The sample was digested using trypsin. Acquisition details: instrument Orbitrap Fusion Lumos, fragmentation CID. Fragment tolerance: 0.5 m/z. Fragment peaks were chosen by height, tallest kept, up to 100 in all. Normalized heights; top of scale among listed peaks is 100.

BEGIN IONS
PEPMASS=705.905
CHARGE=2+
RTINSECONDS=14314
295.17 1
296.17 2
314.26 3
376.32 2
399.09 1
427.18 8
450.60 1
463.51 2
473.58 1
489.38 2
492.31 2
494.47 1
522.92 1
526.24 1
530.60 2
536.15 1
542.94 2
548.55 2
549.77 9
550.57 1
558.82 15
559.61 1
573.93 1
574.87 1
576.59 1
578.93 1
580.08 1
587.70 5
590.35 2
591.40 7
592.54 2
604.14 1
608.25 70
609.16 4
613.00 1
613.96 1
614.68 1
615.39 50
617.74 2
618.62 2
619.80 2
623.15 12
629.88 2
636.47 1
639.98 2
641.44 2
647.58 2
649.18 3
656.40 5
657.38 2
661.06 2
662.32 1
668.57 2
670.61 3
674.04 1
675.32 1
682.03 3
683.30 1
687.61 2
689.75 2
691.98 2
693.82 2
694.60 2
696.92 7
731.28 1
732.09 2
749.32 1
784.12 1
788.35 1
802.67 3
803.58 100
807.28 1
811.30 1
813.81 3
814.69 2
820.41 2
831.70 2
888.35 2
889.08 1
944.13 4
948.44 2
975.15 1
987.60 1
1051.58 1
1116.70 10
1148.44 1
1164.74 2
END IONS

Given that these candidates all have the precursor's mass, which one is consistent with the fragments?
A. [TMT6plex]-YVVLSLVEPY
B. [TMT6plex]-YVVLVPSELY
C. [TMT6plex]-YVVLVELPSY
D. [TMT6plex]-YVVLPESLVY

Answer: B ([TMT6plex]-YVVLVPSELY).

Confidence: high, 95%
Ions assigned:
ion	m/z
y5	608.25
y7	820.41
b3	591.40
b5	803.58
b8	1116.70
y5-18	590.35
prec-18(2+)	696.92
b3 M+1	592.54
y5 M+1	609.16